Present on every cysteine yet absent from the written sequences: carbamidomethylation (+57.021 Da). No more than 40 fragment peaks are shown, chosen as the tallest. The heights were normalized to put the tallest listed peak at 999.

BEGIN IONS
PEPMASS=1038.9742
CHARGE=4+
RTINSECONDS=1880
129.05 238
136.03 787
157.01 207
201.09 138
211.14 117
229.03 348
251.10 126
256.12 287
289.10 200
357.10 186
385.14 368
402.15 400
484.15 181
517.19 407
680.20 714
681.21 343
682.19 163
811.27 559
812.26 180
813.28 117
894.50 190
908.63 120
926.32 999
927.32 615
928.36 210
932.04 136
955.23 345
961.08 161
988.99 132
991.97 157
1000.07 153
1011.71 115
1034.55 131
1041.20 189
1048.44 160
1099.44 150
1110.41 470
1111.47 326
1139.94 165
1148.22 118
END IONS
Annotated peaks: y2 +NR at 289.10; y3 +L at 402.15; y4 +D at 517.19; y5 +Y at 680.20; y6 +M at 811.27; y7 +D at 926.32; y9 +AL at 1110.41; b2 +GV at 157.01; b3 +V at 256.12; b4 +E at 385.14; b5 +V at 484.15; b24^3+ at 932.04; b25^3+ +S at 961.08; a2 at 129.05; a4 at 357.10; precursor-18^4+ at 1034.55; imm. Y at 136.03; y5 isotope at 681.21; y6 isotope at 812.26; y7 isotope at 927.32; y9 isotope at 1111.47
Likeliest peptide: GVVEVTNCFCVPHKEHDDQVEAELSYALDMYDLNR, 0.90
Elemental formula: C178H270N48O61S3 | Calculated mass: 4151.8663 Da | Cleavages seen: 13 of 34 | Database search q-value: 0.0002 | Order not fixed by the main ion series: G1-V2, T6-L24, A27-L28, N34-R35

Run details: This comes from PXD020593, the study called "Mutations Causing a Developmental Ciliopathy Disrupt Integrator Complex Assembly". The study covers Drosophila melanogaster and Homo sapiens. The sample: strain: S2. Proteolysis: trypsin. Recorded on Orbitrap Fusion. Fragments were measured at unit resolution, so match them within 0.5 m/z.